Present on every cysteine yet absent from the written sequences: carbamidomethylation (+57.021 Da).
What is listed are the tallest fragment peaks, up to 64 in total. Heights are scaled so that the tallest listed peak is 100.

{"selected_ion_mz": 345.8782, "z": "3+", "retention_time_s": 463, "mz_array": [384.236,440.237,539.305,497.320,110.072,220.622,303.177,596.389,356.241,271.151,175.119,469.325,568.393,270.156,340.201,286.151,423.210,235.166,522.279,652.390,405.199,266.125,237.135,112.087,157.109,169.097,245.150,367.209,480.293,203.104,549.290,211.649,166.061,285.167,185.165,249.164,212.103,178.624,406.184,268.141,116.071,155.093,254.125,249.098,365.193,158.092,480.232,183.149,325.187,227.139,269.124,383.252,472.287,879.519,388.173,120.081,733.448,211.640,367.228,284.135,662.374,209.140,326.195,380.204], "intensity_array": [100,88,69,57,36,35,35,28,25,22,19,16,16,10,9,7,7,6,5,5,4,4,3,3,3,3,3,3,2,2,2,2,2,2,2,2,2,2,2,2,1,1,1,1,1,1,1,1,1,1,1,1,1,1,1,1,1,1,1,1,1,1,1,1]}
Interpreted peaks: y(1) (175.12), y(2) (303.18), y(3) (440.24), y(3)²⁺ (220.62), y(4) (539.31), y(4)²⁺ (270.16), y(5) (652.39), y(7) (879.52), b(2) (271.15), b(3) (384.24), b(4) (497.32), b(4)²⁺ (249.16), b(5) (596.39), b(6) (733.45), b(6)²⁺ (367.23), y(1)-H2O (157.11), y(1)-NH3 (158.09), y(2)-H2O (285.17), y(2)-NH3 (286.15), y(3)-NH3 (423.21), y(4)-NH3 (522.28), b(2)-NH3 (254.13), b(3)-NH3 (367.21), b(4)-NH3 (480.29), a(3) (356.24), a(4) (469.33), a(5) (568.39), parent-NH3³⁺ (340.20), int(VH-CO) (209.14), int(VH) (237.14), int(HQ) (266.13), int(VHQ) (365.19), H immonium (110.07), R-NH3 immonium (112.09)
Putative IDs:
#1 RNLIVHQR (99%)
Intensity explained: 92%

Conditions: The sample derives from Homo sapiens. Conditions of this sample: strain: U2OS; material: cells; method: Q Exactive HF; fraction: F6. Cleaved with trypsin. Fragmentation method: HCD.